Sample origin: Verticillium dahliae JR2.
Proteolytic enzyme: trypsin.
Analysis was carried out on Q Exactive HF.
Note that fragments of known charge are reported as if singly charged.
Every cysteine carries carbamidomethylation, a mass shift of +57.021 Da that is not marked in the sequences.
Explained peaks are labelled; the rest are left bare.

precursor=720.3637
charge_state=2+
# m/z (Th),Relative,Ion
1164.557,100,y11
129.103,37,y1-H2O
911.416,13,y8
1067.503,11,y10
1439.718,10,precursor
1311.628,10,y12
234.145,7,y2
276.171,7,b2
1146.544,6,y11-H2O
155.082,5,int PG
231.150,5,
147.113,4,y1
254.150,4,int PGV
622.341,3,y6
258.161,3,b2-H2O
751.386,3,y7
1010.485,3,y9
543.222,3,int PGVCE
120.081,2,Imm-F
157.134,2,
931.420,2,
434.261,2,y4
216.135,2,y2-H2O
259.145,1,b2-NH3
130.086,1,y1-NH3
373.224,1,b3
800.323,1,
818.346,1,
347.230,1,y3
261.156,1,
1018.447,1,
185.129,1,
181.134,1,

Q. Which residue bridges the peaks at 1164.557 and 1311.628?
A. The spacing of 147.071 matches phenylalanine (F), whose residue mass is 147.068.

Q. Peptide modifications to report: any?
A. Modifications to report: none.

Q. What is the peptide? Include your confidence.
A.
1. KFPGVCESTSLSK | firm, 99%

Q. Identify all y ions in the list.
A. y1, y2, y3, y4, y6, y7, y8, y9, y10, y11 and y12.

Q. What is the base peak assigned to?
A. Ion: y11. m/z: 1164.557. Corresponds to the last 11 residues (PGVCESTSLSK), charge 1+.